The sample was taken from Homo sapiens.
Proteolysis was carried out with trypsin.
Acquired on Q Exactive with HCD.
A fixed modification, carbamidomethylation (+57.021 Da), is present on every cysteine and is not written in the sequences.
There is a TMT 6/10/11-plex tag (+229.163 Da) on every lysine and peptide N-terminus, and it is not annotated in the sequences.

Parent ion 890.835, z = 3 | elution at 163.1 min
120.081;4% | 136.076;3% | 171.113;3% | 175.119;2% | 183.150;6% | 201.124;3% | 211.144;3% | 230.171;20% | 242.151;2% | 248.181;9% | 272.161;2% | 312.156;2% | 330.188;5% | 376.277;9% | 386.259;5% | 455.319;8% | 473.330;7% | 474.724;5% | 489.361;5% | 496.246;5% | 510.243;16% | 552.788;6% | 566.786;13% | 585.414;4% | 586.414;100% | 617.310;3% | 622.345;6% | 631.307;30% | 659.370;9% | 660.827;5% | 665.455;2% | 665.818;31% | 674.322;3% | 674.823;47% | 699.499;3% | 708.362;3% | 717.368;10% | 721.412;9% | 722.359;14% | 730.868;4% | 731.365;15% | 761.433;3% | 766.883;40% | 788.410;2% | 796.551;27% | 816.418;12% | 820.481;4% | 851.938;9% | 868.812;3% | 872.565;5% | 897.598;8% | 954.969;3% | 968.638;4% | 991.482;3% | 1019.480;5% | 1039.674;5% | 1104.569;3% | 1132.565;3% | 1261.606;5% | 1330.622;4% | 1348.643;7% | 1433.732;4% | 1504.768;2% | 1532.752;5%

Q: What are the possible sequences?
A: RGTDECAIESIAVAATPIPKL 0.99

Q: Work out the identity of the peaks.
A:
| m/z | ion |
|---|---|
| 171.113 | int AV |
| 183.150 | int PI-CO |
| 201.124 | int SI |
| 211.144 | int PI |
| 230.171 | cleaved tag |
| 242.151 | int AVA |
| 272.161 | int SIA |
| 330.188 | b4²⁺ |
| 455.319 | int PK |
| 474.724 | b6²⁺ |
| 489.361 | y2 |
| 510.243 | b7²⁺ |
| 566.786 | b8²⁺ |
| 586.414 | y3 |
| 631.307 | b9²⁺ |
| 659.370 | b4 |
| 665.455 | int PIPK |
| 665.818 | b10-H2O²⁺ |
| 674.823 | b10²⁺ |
| 699.499 | y4 |
| 722.359 | b11-H2O²⁺ |
| 731.365 | b11²⁺ |
| 766.883 | b12²⁺ |
| 788.410 | b5 |
| 796.551 | y5 |
| 816.418 | b13²⁺ |
| 851.938 | b14²⁺ |
| 897.598 | y6 |
| 968.638 | y7 |
| 991.482 | a7 |
| 1019.480 | b7 |
| 1039.674 | y8 |
| 1104.569 | a8 |
| 1132.565 | b8 |
| 1261.606 | b9 |
| 1330.622 | b10-H2O |
| 1348.643 | b10 |
| 1504.768 | a12 |
| 1532.752 | b12 |

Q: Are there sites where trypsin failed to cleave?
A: Missed after R1 and K20; count 2.